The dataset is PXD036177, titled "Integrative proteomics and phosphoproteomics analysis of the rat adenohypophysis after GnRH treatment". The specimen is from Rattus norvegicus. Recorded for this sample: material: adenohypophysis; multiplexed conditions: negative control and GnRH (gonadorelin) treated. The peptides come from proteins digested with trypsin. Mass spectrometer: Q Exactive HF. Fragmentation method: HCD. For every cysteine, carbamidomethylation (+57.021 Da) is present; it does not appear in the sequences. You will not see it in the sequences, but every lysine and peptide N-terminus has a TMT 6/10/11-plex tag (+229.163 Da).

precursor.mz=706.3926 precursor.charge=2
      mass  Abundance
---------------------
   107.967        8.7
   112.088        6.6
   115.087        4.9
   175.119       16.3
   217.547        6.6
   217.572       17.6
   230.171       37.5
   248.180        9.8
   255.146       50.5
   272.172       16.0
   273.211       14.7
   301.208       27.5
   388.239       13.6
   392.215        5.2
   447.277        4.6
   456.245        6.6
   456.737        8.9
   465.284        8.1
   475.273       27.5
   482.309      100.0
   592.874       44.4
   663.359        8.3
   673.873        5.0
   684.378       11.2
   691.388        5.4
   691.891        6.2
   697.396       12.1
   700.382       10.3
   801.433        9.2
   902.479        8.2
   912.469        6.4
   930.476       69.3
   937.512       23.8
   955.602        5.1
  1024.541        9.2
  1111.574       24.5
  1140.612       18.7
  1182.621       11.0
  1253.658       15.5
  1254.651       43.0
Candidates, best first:
- ASSPQTEPLPR (confidence 99%)
Mass error: +2.6 ppm; Explained intensity: 68%; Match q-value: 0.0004
Explained peaks: 112.088 (Imm-R-NH3) | 175.119 (y1) | 230.171 (tag ion) | 255.146 (y2-NH3) | 272.172 (y2) | 273.211 (a1) | 301.208 (b1) | 388.239 (b2) | 447.277 (a3) | 465.284 (y4-NH3) | 475.273 (b3) | 482.309 (y4) | 700.382 (b5) | 801.433 (b6) | 902.479 (a7) | 912.469 (b7-H2O) | 930.476 (b7) | 937.512 (y8) | 1024.541 (y9) | 1111.574 (y10) | 1140.612 (b9)